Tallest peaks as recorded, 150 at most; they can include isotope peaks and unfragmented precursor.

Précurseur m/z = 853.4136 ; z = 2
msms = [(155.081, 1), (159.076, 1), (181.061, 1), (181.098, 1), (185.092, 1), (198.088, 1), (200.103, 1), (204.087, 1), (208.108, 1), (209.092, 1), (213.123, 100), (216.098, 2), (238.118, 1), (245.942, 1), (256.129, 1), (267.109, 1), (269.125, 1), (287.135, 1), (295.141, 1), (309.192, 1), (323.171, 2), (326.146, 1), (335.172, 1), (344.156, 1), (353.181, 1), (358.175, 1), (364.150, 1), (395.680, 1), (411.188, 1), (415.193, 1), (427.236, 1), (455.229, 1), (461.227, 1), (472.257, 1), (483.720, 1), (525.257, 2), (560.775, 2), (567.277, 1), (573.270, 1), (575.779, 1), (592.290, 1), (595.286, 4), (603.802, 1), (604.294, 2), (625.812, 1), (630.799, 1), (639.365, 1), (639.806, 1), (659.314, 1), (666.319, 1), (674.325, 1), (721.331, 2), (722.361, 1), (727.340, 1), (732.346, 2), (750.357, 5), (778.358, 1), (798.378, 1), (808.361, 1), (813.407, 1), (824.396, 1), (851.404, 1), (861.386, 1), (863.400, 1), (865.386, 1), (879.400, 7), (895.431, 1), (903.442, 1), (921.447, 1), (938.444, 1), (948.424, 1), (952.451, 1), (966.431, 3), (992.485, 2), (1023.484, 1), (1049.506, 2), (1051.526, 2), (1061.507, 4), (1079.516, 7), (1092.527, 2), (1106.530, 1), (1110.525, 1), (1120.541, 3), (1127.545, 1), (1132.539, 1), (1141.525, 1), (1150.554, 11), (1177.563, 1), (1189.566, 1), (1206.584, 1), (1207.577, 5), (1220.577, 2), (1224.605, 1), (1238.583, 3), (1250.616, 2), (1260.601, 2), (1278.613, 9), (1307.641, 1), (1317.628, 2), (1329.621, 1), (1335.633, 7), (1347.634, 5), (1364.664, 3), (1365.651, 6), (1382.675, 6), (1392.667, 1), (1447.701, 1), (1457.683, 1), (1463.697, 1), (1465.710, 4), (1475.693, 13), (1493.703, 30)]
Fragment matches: 155.08 is int GP, 159.08 is b2, 198.09 is int SQ-H2O, 200.10 is int AGA, 213.12 is y2, 216.10 is int SQ, 238.12 is b3-H2O, 256.13 is b3, 267.11 is int HE, 269.13 is int ASQ-H2O, 287.14 is int ASQ, 323.17 is y3-H2O, 335.17 is b4-H2O, 344.16 is int GASQ, 353.18 is b4, 358.18 is int PPY, 411.19 is y4-NH3, 455.23 is int PPPY, 483.72 is b9(2+), 575.78 is b11(2+), 592.29 is int PPPYH, 595.29 is b6-H2O, 604.29 is b12(2+), 630.80 is b13-H2O(2+), 639.81 is b13(2+), 674.33 is b14-H2O(2+), 721.33 is int PPPYHE, 722.36 is a7, 727.34 is int PYHESL, 732.35 is b7-H2O, 750.36 is b7, 851.40 is a8, 861.39 is b8-H2O, 879.40 is b8, 938.44 is a9, 948.42 is b9-H2O, 966.43 is b9, 1051.53 is a10, 1061.51 is b10-H2O, 1079.52 is b10, 1132.54 is b11-H2O, 1150.55 is b11, 1189.57 is b12-H2O, 1207.58 is b12, 1238.58 is y12-H2O, 1250.62 is a13, 1260.60 is b13-H2O, 1278.61 is b13, 1335.63 is y13-H2O, 1347.63 is b14-H2O, 1365.65 is b14, 1465.71 is a15, 1475.69 is b15-H2O, 1493.70 is b15
Call: TGPPPYHESLAGASQPP (confidence 0.99)
Mods: none | Chemical formula: C76H112N20O25 | Calculated mass: 1704.8107 Da | Intensity explained: 84% | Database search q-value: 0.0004 | Protein match: Protein shisa-5 (Shisa5, Q9D7I0) | Protein positions: 206-222 | Taxon: Mus musculus | Residues whose order the peaks leave open: T1-G2, P5-H7

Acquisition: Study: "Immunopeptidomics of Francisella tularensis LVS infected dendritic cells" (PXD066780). Protease digestion: not performed. Instrument = Q Exactive.